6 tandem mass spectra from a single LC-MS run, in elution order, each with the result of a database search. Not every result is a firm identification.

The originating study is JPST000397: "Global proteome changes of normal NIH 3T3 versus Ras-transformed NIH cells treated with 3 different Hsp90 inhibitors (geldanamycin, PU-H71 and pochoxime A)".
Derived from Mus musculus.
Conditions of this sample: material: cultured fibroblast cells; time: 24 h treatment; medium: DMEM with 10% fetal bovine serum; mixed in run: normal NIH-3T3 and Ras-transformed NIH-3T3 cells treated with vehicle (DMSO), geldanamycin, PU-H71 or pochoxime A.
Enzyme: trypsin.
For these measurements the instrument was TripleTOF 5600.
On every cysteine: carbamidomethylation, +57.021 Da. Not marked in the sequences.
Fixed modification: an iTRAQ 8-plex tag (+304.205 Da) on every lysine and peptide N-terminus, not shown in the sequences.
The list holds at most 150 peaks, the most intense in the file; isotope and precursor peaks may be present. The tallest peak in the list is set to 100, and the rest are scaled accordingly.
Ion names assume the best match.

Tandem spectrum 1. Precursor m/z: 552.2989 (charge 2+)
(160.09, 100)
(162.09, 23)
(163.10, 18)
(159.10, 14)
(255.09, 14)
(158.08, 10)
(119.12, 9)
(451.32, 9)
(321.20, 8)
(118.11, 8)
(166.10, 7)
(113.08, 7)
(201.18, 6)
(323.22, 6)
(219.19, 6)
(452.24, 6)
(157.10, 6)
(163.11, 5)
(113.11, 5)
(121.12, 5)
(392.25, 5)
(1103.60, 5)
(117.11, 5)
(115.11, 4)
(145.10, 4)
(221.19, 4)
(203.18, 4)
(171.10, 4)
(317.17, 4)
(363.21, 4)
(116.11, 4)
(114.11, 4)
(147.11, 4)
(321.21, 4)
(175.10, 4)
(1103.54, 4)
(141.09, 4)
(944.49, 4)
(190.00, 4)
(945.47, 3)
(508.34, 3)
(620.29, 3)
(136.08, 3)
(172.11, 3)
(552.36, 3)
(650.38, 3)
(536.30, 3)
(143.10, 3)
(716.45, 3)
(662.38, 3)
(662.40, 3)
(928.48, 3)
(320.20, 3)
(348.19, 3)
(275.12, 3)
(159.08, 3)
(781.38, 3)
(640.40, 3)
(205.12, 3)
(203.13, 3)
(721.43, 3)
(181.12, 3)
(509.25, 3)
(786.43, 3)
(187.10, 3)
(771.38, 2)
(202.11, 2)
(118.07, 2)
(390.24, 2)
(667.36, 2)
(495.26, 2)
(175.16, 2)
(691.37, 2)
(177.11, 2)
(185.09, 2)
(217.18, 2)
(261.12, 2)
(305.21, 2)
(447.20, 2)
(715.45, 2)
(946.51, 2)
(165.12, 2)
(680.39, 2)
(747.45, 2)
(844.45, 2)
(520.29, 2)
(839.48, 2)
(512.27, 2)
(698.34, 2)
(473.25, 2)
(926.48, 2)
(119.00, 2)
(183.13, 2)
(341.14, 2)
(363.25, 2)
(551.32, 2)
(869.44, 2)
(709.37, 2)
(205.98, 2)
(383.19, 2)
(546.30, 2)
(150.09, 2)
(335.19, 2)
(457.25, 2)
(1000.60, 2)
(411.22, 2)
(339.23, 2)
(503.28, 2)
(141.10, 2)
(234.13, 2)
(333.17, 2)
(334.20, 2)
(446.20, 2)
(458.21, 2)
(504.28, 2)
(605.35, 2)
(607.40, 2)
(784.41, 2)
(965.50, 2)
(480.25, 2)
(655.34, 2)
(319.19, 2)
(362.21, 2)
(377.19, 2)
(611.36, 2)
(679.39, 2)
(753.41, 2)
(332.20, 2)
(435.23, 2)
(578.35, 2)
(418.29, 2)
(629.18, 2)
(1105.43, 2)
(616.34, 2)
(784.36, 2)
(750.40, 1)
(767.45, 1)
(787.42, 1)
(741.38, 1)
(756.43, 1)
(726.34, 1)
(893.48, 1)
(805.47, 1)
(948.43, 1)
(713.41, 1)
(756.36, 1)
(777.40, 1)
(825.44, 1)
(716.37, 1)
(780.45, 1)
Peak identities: none
Proposed peptides: unknown

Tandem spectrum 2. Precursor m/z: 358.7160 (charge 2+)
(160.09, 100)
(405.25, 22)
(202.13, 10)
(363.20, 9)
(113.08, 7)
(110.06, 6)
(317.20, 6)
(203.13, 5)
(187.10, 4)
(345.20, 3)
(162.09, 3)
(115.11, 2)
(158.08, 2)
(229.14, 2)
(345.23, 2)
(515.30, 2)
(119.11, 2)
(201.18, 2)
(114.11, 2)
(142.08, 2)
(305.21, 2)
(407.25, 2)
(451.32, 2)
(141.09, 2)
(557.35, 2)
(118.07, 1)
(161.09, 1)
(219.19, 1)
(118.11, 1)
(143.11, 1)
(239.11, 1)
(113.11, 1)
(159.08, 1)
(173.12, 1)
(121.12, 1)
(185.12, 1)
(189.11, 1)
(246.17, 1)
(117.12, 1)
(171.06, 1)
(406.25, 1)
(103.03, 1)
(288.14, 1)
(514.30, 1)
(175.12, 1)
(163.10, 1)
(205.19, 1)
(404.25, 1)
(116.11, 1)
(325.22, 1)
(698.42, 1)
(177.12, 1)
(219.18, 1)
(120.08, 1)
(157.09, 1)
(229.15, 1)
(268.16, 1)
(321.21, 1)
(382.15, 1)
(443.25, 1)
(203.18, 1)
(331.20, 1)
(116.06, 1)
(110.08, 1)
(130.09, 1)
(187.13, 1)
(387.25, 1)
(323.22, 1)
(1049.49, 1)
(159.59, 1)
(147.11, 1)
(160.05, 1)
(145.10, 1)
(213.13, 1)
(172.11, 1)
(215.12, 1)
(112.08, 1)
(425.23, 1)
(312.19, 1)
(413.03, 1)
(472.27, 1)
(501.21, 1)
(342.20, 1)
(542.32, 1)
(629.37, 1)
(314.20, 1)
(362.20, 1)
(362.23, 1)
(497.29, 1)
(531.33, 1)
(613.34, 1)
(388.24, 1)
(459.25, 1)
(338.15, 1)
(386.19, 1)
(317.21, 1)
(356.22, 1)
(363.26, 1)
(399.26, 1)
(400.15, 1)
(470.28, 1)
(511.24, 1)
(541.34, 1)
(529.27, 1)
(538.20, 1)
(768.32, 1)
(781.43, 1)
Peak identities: none
Proposed peptides: unassigned

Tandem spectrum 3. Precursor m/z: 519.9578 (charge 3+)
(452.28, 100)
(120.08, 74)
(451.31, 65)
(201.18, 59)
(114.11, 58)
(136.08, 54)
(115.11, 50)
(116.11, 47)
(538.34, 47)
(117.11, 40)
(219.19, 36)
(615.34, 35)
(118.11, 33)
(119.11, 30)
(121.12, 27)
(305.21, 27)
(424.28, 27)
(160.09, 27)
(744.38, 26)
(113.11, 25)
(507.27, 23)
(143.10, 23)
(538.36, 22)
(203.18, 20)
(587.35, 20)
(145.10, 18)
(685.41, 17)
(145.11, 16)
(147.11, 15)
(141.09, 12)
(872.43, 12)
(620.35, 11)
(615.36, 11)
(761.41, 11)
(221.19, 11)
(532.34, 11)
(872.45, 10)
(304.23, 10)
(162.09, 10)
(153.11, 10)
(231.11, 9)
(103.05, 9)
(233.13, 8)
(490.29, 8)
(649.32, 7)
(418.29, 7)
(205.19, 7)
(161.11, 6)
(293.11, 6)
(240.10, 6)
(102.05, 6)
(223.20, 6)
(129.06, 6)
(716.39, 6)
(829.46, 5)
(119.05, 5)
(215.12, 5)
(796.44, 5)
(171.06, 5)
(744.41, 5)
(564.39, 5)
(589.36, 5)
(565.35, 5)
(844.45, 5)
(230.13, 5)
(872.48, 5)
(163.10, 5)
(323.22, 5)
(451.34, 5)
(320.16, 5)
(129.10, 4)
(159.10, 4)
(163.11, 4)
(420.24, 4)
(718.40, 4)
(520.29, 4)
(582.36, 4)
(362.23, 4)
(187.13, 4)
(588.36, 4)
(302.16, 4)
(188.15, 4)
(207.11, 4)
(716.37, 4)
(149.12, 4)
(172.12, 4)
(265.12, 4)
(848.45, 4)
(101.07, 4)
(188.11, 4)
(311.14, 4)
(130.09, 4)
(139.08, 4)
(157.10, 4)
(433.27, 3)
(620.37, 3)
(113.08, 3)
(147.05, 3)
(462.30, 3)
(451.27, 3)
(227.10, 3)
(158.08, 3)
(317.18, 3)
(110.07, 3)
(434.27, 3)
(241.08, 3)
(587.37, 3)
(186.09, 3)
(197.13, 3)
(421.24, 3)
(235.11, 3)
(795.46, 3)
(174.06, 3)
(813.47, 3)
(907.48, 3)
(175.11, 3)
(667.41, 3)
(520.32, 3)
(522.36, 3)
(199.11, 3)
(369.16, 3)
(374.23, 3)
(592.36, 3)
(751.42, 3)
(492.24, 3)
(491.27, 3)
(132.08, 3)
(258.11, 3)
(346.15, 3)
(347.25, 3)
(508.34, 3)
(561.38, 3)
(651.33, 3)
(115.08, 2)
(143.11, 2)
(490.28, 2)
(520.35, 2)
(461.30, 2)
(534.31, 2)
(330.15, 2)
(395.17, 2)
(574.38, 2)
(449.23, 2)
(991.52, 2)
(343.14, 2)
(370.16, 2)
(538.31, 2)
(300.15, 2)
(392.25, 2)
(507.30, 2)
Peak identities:
101.07  immonium Q
102.05  immonium E
113.11  reporter
114.11  reporter
115.11  reporter
116.11  reporter
117.11  reporter
118.11  reporter
119.11  reporter
121.12  reporter
136.08  immonium Y
305.21  whole tag
424.28  a1
451.31  y1
452.28  b1
538.34  y2
587.35  a2
615.34  b2
685.41  y3
716.39  a3
744.38  b3
795.46  y4-H2O
796.44  y4-NH3
813.47  y4
Proposed peptides:
  FYEQFSK at M+1: 90%
Modifications: only the fixed ones
Formula: C60[13C]14H109N15[15N]2O19
Calculated monoisotopic mass: 1555.8496 Da
Order not shown by the fragments: none

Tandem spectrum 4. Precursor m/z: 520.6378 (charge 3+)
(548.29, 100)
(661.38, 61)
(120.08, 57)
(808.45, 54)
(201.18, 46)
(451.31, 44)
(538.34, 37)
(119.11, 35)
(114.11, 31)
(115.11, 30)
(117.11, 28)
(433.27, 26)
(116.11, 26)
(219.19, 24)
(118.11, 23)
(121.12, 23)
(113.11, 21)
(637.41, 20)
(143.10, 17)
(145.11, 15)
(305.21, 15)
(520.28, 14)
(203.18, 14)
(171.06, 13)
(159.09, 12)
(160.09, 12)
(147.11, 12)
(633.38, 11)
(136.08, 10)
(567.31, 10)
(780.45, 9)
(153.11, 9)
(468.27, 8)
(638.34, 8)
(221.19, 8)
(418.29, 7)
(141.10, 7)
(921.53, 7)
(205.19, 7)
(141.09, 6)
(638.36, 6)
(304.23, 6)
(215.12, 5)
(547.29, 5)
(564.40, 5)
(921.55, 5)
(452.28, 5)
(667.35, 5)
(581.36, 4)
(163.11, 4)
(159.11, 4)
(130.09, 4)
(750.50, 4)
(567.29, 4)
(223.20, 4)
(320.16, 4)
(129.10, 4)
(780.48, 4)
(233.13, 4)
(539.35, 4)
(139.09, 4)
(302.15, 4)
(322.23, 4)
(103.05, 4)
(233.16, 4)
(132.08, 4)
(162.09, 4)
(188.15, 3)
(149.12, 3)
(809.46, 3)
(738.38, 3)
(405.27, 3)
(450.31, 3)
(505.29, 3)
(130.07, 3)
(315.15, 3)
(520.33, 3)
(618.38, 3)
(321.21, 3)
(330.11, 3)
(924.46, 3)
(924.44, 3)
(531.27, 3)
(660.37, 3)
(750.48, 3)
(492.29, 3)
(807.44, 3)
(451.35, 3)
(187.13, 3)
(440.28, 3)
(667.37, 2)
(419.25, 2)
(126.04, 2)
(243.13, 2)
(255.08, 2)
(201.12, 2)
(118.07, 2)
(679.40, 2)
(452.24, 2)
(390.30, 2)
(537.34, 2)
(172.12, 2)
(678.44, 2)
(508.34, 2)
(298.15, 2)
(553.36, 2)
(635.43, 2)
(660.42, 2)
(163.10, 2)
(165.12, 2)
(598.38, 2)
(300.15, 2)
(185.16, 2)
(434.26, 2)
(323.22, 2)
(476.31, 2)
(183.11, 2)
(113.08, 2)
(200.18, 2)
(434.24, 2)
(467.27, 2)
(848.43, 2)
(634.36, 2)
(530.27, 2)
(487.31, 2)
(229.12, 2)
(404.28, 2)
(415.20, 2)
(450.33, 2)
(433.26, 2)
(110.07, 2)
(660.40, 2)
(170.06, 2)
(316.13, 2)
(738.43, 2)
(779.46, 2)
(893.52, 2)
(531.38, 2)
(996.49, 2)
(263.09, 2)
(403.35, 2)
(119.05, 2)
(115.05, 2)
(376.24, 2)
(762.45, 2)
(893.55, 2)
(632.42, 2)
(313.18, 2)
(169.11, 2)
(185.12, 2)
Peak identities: none
Proposed peptides: unknown

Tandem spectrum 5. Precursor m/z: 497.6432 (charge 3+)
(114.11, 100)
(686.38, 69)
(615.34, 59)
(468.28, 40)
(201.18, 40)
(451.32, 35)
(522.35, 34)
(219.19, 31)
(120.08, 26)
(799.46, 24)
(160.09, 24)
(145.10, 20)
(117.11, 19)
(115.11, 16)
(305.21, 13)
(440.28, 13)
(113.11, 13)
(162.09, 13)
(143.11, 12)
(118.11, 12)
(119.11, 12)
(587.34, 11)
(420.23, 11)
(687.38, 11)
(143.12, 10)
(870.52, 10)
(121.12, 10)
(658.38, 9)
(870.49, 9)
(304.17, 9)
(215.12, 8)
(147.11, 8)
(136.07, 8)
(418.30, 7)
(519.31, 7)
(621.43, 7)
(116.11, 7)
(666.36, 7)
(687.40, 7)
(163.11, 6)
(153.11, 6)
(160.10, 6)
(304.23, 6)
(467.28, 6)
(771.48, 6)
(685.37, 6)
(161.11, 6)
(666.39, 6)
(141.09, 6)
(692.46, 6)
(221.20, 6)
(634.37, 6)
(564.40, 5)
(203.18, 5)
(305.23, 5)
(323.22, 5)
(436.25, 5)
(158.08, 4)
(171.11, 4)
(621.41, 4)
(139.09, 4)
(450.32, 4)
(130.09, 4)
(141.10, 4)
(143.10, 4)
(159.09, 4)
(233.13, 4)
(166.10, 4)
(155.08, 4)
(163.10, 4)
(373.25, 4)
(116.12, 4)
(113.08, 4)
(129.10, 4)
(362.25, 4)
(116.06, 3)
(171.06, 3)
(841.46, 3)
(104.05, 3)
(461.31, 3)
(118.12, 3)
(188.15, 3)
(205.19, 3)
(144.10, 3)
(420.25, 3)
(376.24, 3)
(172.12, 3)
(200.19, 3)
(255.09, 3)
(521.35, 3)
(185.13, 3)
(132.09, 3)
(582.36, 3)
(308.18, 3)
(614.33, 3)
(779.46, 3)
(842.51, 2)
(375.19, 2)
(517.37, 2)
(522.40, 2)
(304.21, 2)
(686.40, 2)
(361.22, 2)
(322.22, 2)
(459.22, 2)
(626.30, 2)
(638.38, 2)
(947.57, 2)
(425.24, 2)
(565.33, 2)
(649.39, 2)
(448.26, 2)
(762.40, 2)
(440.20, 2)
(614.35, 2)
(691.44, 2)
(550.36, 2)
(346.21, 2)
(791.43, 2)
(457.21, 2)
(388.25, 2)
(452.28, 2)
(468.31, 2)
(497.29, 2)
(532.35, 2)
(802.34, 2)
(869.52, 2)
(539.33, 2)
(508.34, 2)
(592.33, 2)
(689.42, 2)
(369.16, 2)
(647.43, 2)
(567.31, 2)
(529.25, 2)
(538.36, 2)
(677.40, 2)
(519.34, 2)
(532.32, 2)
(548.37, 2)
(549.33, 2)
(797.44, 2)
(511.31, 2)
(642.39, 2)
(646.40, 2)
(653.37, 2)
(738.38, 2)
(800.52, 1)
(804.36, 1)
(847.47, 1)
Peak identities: none
Proposed peptides: unknown

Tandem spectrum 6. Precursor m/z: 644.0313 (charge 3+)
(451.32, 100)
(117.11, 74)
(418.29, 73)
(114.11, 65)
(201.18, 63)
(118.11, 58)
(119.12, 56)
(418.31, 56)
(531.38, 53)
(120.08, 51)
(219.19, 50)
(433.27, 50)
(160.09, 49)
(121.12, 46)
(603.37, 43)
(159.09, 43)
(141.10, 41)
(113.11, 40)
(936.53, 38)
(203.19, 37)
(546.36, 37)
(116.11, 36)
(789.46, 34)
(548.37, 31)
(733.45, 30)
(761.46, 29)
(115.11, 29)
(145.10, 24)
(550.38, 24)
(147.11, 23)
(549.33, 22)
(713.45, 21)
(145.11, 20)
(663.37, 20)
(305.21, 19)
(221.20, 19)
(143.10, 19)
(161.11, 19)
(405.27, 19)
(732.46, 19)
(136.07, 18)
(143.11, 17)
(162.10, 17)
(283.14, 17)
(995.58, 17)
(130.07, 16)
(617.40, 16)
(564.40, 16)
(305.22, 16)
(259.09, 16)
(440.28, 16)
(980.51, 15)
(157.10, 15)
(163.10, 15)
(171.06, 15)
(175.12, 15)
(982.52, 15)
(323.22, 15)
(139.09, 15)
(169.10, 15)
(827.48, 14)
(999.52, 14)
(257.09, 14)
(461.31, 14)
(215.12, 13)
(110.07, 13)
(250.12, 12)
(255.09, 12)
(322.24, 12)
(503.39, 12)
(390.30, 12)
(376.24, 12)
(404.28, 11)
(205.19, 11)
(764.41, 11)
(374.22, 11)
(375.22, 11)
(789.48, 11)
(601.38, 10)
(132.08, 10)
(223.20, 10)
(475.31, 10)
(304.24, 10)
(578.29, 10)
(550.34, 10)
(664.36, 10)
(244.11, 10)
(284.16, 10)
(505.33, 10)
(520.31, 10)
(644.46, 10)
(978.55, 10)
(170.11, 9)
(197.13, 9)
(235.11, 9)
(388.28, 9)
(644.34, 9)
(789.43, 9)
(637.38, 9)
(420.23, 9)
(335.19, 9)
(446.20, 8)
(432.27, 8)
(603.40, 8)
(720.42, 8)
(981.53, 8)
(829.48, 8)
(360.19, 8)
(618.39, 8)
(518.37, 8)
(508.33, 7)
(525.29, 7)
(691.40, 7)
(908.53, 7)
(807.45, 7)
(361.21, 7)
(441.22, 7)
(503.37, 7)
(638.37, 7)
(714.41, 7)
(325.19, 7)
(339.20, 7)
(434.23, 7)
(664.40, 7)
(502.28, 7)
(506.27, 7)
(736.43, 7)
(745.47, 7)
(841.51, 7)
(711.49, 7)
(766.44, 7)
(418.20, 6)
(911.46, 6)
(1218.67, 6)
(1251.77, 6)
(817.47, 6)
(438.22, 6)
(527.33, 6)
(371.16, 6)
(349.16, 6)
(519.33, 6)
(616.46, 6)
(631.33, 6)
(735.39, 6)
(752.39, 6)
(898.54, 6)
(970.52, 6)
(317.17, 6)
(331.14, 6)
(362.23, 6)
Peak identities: none
Proposed peptides: unknown